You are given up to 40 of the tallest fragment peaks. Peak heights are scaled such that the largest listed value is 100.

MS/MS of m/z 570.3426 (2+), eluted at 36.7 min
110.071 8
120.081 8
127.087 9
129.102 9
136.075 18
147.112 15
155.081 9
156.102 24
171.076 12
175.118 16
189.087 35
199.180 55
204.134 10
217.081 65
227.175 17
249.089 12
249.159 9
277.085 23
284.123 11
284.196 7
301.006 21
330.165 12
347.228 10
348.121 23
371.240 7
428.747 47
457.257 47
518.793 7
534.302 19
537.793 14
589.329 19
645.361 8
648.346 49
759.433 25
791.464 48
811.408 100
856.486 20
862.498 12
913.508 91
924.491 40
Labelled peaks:
- 129.102: y_1-H2O
- 147.112: y_1
- 199.180: a_2
- 204.134: y_2
- 227.175: b_2
- 284.196: b_3
- 428.747: y_8++
- 457.257: y_9++
- 589.329: y_5
- 759.433: y_7
- 856.486: y_8
- 913.508: y_9
Candidate: LLGPGLNK[Lactyl]AGK (confidence 85%); else another sequence or form (confidence 15%)
PTMs: lactylation on K8
Formula: C51H90N14O15
Backbone bonds with an ion: 6 of 10
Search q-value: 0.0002
Residues whose order the peaks leave open: G5-L6, N7-A9

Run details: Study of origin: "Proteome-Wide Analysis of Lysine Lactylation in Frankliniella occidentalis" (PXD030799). This one is from Frankliniella sp. BIOUG14947-G11. Conditions of this sample: material: whole insect; extract: anti-lactyllysine immunoaffinity enrichment. Enzyme: trypsin. Data were collected with HCD fragmentation on Q Exactive HF.